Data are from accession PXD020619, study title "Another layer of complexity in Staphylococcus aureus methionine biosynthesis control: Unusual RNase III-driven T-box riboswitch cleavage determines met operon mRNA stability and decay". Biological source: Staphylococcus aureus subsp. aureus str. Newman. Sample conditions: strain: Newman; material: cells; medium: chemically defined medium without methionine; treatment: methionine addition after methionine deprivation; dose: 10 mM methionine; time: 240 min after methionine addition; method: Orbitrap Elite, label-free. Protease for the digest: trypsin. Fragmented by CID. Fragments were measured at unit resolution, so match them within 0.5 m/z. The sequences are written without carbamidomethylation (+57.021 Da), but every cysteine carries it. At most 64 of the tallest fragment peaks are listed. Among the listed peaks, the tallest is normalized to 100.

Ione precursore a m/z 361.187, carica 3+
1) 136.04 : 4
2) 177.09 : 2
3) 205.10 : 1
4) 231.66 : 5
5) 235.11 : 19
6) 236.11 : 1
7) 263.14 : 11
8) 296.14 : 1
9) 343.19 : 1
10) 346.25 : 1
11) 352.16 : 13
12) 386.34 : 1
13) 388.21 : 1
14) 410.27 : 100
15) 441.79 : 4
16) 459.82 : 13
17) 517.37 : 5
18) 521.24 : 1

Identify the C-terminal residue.
R (arginine).

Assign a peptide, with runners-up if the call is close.
YVVEEMRR - 98%

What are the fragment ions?
231.66 y3^2, 235.11 a2, 263.14 b2, 352.16 y5-NH3^2 or y5-H2O^2, 410.27 y6^2, 459.82 y7^2

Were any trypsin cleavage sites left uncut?
The sequence shows 1: after R7.